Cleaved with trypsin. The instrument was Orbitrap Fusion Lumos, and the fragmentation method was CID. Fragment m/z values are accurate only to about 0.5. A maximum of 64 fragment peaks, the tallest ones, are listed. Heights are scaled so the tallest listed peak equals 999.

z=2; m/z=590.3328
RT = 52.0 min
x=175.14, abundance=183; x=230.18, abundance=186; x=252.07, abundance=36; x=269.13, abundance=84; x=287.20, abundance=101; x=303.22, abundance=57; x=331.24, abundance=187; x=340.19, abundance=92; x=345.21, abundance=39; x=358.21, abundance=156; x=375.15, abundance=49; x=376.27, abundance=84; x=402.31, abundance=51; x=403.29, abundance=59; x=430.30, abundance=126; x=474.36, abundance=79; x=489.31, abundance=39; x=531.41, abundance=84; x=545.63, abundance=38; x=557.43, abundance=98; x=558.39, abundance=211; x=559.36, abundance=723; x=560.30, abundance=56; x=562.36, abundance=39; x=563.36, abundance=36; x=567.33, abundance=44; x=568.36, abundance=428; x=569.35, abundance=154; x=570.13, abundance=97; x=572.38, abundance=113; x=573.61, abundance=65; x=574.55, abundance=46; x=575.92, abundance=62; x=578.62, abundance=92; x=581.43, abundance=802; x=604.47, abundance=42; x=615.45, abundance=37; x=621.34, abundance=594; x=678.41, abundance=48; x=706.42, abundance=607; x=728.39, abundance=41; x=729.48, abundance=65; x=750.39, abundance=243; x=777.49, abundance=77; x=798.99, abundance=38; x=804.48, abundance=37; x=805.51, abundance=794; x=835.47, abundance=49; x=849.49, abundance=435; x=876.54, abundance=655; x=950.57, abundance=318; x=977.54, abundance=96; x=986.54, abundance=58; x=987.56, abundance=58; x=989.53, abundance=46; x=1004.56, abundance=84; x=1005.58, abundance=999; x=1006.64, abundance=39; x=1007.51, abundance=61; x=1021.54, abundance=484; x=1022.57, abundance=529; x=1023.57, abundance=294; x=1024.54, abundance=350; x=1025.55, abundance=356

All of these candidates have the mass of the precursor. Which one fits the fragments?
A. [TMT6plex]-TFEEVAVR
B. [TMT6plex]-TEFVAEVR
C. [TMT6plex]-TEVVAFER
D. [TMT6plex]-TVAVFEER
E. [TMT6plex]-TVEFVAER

[TMT6plex]-TVEFVAER, option E. Matching b and y ions: 8 for A, 10 for B, 8 for C, 8 for D and 13 for E.

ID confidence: almost certain, 99%
Annotation:
y1 175.14
y3 375.15
y4 474.36
y5 621.34
y6 750.39
y7 849.49
b1 331.24
b2 430.30
b3 559.36
b4 706.42
b5 805.51
b6 876.54
b7 1005.58
y2-NH3 287.20
y3-NH3 358.21
b7-H2O 987.56
a1 303.22
a2 402.31
a3 531.41
a4 678.41
a5 777.49
a7 977.54
p-H2O²⁺ 581.43
b3+i 560.30
b7+i 1006.64